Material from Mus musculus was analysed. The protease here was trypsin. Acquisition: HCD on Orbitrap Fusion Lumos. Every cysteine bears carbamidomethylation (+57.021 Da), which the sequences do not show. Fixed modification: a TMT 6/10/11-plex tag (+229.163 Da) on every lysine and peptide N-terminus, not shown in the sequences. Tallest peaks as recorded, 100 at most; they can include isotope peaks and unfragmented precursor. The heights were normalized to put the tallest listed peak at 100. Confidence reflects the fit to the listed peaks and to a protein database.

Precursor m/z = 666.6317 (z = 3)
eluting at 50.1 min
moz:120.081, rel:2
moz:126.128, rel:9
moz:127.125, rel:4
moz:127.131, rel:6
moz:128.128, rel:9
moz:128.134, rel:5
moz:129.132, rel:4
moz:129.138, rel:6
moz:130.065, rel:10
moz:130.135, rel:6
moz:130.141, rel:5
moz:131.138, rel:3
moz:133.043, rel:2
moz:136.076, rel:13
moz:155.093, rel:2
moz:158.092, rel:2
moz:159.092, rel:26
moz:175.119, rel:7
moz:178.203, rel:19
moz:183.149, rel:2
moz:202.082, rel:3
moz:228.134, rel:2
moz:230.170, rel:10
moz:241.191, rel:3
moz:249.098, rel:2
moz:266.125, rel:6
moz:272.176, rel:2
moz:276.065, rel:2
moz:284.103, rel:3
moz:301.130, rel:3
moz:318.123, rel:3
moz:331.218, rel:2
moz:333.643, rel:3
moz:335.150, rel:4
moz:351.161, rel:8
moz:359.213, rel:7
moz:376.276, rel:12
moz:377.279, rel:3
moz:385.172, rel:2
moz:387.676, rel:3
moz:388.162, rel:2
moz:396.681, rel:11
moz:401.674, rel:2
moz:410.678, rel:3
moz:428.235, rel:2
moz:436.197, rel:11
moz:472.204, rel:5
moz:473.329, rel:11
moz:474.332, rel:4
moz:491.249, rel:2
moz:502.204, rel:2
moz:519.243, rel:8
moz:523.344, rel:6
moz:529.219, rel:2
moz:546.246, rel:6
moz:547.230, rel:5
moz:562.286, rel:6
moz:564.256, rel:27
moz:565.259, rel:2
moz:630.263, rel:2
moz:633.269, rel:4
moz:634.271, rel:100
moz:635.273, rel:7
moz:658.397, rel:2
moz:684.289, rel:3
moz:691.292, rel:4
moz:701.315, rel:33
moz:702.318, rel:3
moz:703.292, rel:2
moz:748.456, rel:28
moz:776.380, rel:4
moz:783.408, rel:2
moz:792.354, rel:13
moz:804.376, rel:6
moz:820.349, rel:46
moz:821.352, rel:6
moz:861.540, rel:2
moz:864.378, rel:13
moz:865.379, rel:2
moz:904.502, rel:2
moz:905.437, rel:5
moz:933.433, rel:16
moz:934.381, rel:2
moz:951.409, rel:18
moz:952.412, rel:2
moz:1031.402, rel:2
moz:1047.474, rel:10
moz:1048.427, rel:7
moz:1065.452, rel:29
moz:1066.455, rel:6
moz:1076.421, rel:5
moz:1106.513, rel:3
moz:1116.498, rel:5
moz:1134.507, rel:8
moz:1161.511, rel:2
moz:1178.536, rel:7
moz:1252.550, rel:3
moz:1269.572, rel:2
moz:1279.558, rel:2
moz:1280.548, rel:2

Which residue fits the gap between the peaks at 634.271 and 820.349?
Gap 186.078: tryptophan (W), residue mass 186.079.

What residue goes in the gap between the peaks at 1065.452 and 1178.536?
A difference of 113.084 is observed; it matches leucine or isoleucine (L/I), residue mass 113.084.

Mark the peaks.
126.128	tag reporter
127.125	tag reporter
127.131	tag reporter
128.128	tag reporter
128.134	tag reporter
129.132	tag reporter
129.138	tag reporter
130.135	tag reporter
130.141	tag reporter
131.138	tag reporter
133.043	imm(C(cam))
136.076	imm(Y)
158.092	y1-NH3+
159.092	imm(W)
175.119	y1+
202.082	int NS
228.134	int LN
230.170	intact tag
266.125	int HQ
276.065	int CD
301.130	int YH
318.123	y2-NH3+
331.218	a1+
335.150	y2+
351.161	y5++
359.213	b1+
388.162	int SYH
436.197	y3+
491.249	a2+
502.204	int NSYH
519.243	b2+
546.246	y4-H2O+
547.230	y4-NH3+
564.256	y4+
565.259	y4+ isotope
634.271	b3+
635.273	b3+ isotope
684.289	y5-NH3+
701.315	y5+
702.318	y5+ isotope
792.354	a4+
820.349	b4+
821.352	b4+ isotope
864.378	y6+
865.379	y6+ isotope
905.437	a5+
933.433	b5+
934.381	y7-NH3+
951.409	y7+
952.412	y7+ isotope
1047.474	b6+
1048.427	y8-NH3+
1065.452	y8+
1066.455	y8+ isotope
1106.513	a7+
1116.498	b7-H2O+
1134.507	b7+
1161.511	y9-NH3+
1178.536	y9+
1279.558	b8-H2O+

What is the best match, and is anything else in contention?
ECDWLNSYHQTCR
Estimated confidence: firm

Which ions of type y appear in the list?
y1, y2, y3, y4, y5, y6, y7, y8 and y9.